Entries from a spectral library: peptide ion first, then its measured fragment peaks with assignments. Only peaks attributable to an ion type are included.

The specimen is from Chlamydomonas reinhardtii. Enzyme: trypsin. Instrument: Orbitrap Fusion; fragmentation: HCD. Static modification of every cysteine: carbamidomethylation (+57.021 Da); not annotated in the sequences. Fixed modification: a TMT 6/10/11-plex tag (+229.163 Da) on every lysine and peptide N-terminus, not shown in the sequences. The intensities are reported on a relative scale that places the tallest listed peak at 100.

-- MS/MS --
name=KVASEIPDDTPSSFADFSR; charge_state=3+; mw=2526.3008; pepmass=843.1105
# mz, Abund, annotation
120.080, 2, imm(F)
175.119, 4, y1
185.093, 2, int(PS)
213.088, 3, int(PD)
230.171, 4, intact tag
245.124, 1, y2-NH3
262.150, 1, y2
294.218, 2, b1(2+)
328.114, 9, int(PDD)
343.752, 3, b2(2+)
379.271, 6, b3(2+)
401.170, 1, int(DTPS)
409.220, 16, y3
422.787, 9, b4(2+)
429.162, 7, int(PDDT)
478.303, 3, b5-H2O(2+)
487.309, 100, b5(2+)
507.237, 5, y9(2+)
524.249, 3, y4
543.851, 58, b6(2+)
587.428, 3, b1
592.375, 3, b7(2+)
595.287, 4, y5
605.253, 2, int(PSSFAD)
649.892, 10, b8(2+)
686.493, 2, b2
707.404, 28, b9(2+)
721.315, 12, y13(2+)
742.350, 4, y6
748.927, 3, b10-H2O(2+)
757.540, 3, b3
757.929, 12, b10(2+)
829.385, 7, y7
837.109, 7, parent-H2O(3+)
884.482, 2, b13-H2O(2+)
916.416, 13, y8
945.618, 7, a5
955.598, 2, b5-H2O
956.578, 1, b5-NH3
973.611, 37, b5
995.466, 2, y9-H2O
996.452, 3, y9-NH3
1013.471, 56, y9
1058.704, 6, a6
1060.054, 2, b16(2+)
1086.696, 29, b6
1096.508, 2, y10-H2O
1114.519, 19, y10
1229.543, 12, y11
1298.772, 1, b8
1344.570, 7, y12
1413.798, 2, b9
1423.619, 3, y13-H2O
1441.628, 29, y13
Confidence in the match: 99%